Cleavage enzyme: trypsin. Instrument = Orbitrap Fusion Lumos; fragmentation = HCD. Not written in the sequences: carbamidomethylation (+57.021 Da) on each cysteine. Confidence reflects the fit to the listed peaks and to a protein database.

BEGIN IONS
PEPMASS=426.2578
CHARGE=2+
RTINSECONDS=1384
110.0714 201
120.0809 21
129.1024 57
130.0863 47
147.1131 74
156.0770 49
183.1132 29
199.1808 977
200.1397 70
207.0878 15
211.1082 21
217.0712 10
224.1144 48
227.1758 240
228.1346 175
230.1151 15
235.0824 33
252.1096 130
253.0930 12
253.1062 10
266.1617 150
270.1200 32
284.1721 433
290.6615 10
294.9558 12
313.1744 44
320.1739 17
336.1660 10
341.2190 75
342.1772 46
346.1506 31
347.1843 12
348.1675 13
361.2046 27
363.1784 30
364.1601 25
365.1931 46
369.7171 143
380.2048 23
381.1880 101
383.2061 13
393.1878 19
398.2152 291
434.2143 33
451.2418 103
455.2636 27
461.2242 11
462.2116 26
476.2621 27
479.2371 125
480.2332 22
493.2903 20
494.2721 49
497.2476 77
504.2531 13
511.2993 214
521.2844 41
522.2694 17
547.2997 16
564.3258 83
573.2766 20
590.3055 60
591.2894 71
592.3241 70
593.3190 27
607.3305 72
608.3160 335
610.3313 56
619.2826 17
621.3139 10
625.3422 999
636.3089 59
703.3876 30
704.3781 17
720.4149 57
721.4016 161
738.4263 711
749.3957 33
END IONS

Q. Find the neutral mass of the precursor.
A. A neutral mass of 850.501 Da follows from (m/z − 1.00728) × 2.

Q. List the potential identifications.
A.
- ILNLNHK - high

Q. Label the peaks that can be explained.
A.
110.0714 → imm(H)
129.1024 → y1-H2O
130.0863 → y1-NH3
147.1131 → y1
199.1808 → a2
200.1397 → int. LN-CO
224.1144 → int. NH-CO
227.1758 → b2
228.1346 → int. LN
252.1096 → int. NH
266.1617 → y2-H2O
284.1721 → y2
313.1744 → y5++
341.2190 → b3
342.1772 → int. NLN
361.2046 → y6-NH3++
365.1931 → int. LNH
369.7171 → y6++
380.2048 → y3-H2O
381.1880 → y3-NH3
398.2152 → y3
455.2636 → int. LNLN
479.2371 → int. NLNH
493.2903 → y4-H2O
494.2721 → y4-NH3
511.2993 → y4
608.3160 → y5-NH3
625.3422 → y5
721.4016 → y6-NH3
738.4263 → y6